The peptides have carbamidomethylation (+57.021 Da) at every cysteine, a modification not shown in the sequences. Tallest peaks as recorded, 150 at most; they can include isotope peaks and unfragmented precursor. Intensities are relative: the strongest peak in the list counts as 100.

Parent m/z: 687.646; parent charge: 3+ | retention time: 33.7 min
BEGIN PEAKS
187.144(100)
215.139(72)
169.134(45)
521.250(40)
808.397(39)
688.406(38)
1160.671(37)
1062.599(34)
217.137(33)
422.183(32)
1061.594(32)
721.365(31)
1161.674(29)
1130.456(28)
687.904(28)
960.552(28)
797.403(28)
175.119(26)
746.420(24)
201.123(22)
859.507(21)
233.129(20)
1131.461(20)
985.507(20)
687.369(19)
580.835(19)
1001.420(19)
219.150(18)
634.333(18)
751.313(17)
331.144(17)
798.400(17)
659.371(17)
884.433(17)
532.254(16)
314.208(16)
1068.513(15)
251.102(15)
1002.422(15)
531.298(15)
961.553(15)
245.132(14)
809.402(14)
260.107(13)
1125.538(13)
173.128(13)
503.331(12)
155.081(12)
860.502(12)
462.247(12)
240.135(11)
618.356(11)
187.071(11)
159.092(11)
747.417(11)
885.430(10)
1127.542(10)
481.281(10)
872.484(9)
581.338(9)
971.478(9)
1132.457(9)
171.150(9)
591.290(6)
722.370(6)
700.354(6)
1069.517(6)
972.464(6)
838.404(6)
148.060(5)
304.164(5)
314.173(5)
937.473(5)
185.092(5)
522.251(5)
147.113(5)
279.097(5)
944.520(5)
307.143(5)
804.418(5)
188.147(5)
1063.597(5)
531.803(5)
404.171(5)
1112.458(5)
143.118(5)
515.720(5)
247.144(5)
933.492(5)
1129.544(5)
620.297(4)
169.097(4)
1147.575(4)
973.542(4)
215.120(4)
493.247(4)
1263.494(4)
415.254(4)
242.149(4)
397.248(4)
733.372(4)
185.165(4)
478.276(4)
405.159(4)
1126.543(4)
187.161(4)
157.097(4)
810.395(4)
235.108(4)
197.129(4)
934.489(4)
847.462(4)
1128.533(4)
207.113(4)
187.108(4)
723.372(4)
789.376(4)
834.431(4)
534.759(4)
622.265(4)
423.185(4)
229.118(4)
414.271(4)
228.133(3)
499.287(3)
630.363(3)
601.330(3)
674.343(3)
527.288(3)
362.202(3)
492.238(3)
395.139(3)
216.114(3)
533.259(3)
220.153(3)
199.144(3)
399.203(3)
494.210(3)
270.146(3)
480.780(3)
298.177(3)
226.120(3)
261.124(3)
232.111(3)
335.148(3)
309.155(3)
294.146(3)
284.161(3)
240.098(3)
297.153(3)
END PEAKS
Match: VCAYGAQGEGPYSSLVSCR
Probability: 99%
Runners-up: none
Theoretical neutral mass: 2059.9092 Da
Explained intensity: 19%
Protein: Integrin beta-4 (Itgb4, A2A863)
Residues: 1198-1216
Taxon: Mus musculus
Observed mass: 2059.916 Da
Residues whose order the peaks leave open: V1-C2, G5-A6, Q7-E9, P11-Y12
Marked peaks: 175.119 y1 +R, 335.148 y2 +C, 422.183 y3 +S, 521.250 y4 +V, 634.333 y5 +L, 721.365 y6 +S, 808.397 y7 +S, 1068.513 y9 +PY, 534.759 y9++, 1125.538 y10 +G, 260.107 b2 +VC, 331.144 b3 +A, 494.210 b4 +Y, 622.265 b6 +GA, 404.171 y3-H2O, 405.159 y3-NH3, 309.155 y5-NH3++, 232.111 a2, 395.139 int(CAY), 423.185 y3 M+1, 522.251 y4 M+1, 722.370 y6 M+1, 723.372 y6 M+2, 809.402 y7 M+1, 1069.517 y9 M+1, 1126.543 y10 M+1

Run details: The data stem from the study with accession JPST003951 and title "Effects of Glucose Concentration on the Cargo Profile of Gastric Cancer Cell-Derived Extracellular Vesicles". The sample under study is from Mus musculus. Sample details: strain: GAN-KP gastric cancer cells; material: extracellular vesicles from conditioned medium. The proteins had been digested by trypsin. Tandem mass spectra were obtained on Q Exactive.